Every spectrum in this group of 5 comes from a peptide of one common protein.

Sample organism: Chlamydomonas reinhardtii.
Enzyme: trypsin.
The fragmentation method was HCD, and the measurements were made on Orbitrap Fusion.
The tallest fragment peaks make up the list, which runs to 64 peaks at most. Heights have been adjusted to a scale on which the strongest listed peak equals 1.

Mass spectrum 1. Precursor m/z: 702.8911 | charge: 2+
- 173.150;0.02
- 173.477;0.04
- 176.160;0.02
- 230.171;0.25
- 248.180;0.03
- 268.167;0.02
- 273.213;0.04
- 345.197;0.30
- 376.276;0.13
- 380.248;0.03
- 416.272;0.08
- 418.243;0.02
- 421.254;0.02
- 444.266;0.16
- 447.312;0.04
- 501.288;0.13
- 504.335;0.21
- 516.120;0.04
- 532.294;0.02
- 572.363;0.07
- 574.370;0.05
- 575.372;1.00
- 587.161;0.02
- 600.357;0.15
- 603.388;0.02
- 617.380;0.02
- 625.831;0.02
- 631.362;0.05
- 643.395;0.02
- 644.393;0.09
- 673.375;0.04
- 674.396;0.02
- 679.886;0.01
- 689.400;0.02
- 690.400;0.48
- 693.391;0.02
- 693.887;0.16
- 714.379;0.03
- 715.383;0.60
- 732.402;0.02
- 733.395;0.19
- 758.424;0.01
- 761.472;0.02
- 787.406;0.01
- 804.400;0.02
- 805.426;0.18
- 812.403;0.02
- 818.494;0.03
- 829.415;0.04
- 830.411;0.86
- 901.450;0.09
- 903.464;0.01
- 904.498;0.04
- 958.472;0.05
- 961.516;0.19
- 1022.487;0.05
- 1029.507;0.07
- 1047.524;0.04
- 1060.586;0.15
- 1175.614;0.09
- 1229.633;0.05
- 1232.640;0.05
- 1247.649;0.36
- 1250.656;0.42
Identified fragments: intact tag (230.171), b1 (345.197), y1 (376.276), a2 (416.272), b2 (444.266), y2 (447.312), b3 (501.288), y3 (504.335), a4 (572.363), y4 (575.372), b4 (600.357), y5-NH3 (673.375), y5 (690.400), precursor-H2O^2 (693.887), b5 (715.383), y6 (805.426), b6-H2O (812.403), b6 (830.411), b7 (901.450), y7 (904.498), b8 (958.472), y8 (961.516), b9 (1029.507), y9 (1060.586)
Top hit: (+229.16)-DVGVDN(+0.98)AGAK(+229.16), 99%

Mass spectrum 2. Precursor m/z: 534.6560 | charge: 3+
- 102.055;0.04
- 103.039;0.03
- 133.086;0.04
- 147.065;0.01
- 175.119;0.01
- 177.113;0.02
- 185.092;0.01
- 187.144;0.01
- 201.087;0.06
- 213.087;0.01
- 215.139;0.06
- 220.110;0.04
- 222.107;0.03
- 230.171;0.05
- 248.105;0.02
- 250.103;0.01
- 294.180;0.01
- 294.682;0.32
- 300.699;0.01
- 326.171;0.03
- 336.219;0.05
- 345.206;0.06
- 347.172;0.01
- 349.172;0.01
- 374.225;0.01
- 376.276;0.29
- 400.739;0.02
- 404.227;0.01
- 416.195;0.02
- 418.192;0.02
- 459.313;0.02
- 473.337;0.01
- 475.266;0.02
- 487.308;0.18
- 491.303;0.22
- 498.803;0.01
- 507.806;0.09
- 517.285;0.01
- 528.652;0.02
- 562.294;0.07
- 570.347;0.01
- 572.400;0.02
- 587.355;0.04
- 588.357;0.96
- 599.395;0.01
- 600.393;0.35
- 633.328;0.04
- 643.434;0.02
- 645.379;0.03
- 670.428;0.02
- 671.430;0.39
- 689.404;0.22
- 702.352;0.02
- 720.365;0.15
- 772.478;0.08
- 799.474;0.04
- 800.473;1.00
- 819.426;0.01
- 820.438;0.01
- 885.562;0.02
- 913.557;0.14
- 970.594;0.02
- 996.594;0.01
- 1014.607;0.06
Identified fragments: E immonium (102.055), internal PD-CO (185.092), internal IT-CO (187.144), internal AE (201.087), internal PD (213.087), internal IT (215.139), intact tag (230.171), y3^2 (294.682), y4^2 (345.206), b2 (374.225), y1 (376.276), a3 (459.313), b3 (487.308), y2 (491.303), precursor-H2O^3 (528.652), y3-H2O (570.347), a4 (572.400), y3 (588.357), b4 (600.393), a5 (643.434), b5 (671.430), y4 (689.404), a6 (772.478), b6 (800.473), a7 (885.562), b7 (913.557), b8-H2O (996.594), b8 (1014.607)
Top hit: (+229.16)-SGLLAEITPDK(+229.16), 99%

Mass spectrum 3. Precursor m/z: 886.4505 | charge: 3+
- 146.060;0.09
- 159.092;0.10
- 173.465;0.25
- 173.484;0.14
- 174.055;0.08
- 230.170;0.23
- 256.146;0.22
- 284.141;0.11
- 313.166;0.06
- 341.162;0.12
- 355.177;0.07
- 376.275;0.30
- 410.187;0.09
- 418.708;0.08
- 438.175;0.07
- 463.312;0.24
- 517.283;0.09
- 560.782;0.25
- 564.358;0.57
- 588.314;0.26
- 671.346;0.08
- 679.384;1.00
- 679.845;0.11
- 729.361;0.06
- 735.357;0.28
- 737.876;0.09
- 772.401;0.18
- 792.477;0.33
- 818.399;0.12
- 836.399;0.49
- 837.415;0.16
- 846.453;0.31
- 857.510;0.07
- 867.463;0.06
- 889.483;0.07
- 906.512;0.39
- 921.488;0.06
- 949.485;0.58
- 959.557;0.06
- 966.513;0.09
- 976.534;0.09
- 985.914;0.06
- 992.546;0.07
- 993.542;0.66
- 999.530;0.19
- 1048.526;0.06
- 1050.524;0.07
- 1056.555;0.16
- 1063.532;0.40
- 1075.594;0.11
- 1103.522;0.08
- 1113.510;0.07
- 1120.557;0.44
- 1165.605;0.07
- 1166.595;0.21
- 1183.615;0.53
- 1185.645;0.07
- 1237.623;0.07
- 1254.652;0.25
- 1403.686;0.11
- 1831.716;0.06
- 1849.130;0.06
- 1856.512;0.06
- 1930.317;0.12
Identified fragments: W immonium (159.092), intact tag (230.170), internal PW-CO (256.146), internal PW (284.141), internal GPW (341.162), internal PWA (355.177), y1 (376.275), y2 (463.312), b3 (517.283), y3 (564.358), b4 (588.314), y4 (679.384), b5 (735.357), b6-CH4SO (772.401), y5 (792.477), b6-H2O (818.399), b6 (836.399), y6-NH3 (889.483), y6 (906.512), a7 (921.488), b7 (949.485), y7 (993.542), b8-CH4SO (999.530), b9-CH4SO (1056.555), b8 (1063.532), b9-NH3 (1103.522), b9 (1120.557), y8-H2O (1165.605), y8-NH3 (1166.595), y8 (1183.615), y9-NH3 (1237.623), y9 (1254.652), b11 (1403.686)
Top hit: (+229.16)-GETAM(+15.99)TINGPWAW(+3.99)SNIDTSK(+229.16), 90%

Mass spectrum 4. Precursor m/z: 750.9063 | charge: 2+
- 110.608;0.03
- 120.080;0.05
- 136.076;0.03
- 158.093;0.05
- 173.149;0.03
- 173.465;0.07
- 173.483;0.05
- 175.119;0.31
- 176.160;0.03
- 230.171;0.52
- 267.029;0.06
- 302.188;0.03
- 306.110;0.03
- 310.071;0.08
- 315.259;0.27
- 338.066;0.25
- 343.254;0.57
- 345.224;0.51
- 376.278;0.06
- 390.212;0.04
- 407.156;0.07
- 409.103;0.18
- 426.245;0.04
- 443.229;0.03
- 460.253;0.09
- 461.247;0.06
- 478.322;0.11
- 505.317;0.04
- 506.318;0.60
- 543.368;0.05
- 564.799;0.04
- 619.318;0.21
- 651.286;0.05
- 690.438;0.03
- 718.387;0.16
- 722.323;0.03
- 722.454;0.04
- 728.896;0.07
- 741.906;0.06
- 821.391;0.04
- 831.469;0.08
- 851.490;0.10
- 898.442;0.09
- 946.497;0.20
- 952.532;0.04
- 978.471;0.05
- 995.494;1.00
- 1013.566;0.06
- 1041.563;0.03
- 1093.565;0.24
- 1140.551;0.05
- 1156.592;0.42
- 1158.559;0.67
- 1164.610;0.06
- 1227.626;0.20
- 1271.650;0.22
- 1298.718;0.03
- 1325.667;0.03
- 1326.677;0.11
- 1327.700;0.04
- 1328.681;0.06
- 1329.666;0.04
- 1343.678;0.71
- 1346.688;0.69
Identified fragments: F immonium (120.080), Y immonium (136.076), y1-NH3 (158.093), y1 (175.119), intact tag (230.171), internal W(+3.99)D (306.110), a1 (315.259), b1 (343.254), y3 (345.224), internal TW(+3.99)D (407.156), y4-NH3 (443.229), y4 (460.253), a2 (478.322), b2 (506.318), precursor-H2O^2 (741.906), b5 (851.490), y7 (898.442), y8-NH3 (978.471), y8 (995.494), a6 (1013.566), b6 (1041.563), y9-H2O (1140.551), b7 (1156.592), y9 (1158.559), b8 (1227.626)
Top hit: (+229.16)-LYPFTW(+3.99)DAVR, 90%

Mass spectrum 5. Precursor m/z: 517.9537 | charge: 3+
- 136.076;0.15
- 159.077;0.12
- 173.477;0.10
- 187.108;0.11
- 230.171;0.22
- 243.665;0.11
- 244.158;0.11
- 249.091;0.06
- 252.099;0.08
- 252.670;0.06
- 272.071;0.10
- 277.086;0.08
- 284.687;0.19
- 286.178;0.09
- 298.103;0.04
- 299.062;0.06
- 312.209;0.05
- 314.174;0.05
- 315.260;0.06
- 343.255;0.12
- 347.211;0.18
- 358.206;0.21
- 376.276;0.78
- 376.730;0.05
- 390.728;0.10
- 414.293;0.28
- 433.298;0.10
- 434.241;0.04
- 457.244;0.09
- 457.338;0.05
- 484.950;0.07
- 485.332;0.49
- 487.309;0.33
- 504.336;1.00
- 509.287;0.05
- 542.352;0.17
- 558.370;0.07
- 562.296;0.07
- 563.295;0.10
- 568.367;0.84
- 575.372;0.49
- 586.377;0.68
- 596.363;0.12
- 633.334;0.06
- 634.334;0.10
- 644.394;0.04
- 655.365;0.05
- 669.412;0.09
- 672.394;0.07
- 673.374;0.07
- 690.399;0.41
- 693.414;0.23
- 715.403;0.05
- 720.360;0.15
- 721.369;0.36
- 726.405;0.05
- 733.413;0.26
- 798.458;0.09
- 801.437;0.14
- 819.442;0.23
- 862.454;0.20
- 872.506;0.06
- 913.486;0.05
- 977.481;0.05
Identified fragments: intact tag (230.171), y2-NH3^2 (244.158), internal TM(+15.99) (249.091), y2^2 (252.670), internal M(+15.99)E (277.086), a1 (315.260), b1 (343.255), y1 (376.276), b2 (414.293), a3 (457.338), b3 (485.332), y2-NH3 (487.309), y2 (504.336), b4-H2O (568.367), y3 (575.372), b4 (586.377), b5-CH4SO (669.412), y4-NH3 (673.374), y4 (690.399), b5-H2O (715.403), b5 (733.413), b6-CH4SO (798.458), y5-H2O (801.437), y5 (819.442), b6 (862.454), b7-CH4SO (913.486), b7 (977.481)
Top hit: (+229.16)-IAATM(+15.99)EN(+0.98)AQK(+229.16), 99%

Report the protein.
Maltose/maltodextrin-binding periplasmic protein (malE, P0AEX9, Escherichia coli).

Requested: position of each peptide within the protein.
SGLLAEITPDK (99-109), LYPFTWDAVR (115-124), DVGVDNAGAK (206-215), GETAMTINGPWAWSNIDTSK (246-265), IAATMENAQK (343-352).

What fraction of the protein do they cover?
15% coverage, from 61 of 396 residues.